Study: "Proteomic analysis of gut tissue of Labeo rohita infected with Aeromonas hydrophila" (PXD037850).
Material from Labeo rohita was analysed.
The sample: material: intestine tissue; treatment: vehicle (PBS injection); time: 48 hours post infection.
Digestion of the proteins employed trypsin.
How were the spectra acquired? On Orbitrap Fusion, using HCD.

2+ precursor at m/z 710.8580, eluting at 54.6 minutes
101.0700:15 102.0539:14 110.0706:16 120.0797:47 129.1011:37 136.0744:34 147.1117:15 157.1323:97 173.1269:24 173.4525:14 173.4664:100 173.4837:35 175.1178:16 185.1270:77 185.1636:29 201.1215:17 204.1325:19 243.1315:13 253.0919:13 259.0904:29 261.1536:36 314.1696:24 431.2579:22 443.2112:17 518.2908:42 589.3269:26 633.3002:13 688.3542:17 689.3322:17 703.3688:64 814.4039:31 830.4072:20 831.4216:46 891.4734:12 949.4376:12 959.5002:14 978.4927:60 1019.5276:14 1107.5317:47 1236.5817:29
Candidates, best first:
#1 ALEEFQNASGLGGK	0.99
Mods: none
Formula: C61H97N17O22
Theoretical neutral mass: 1419.6994 Da
Error: +1.4 ppm
Share of listed intensity explained: 66%
Measured neutral mass: 1419.701 Da
Assigned peaks:
- a(2)+, 157.1323
- b(2)+, 185.1270
- y(8)+, 703.3688
- y(10)+, 978.4927
- y(11)+, 1107.5317
- immonium F, 120.0797
- y(9)+, 831.4216
- y(6)+, 518.2908
- y(1)-H2O+, 129.1011
- y(3)+, 261.1536
- y(9)-NH3+, 814.4039
- internal-EE, 259.0904
- y(12)+, 1236.5817
- y(7)+, 589.3269
- b(3)+, 314.1696
- y(5)+, 431.2579
- y(2)+, 204.1325
- b(4)+, 443.2112
- y(1)+, 147.1117
- immonium Q, 101.0700
- immonium E, 102.0539
- internal-LE, 243.1315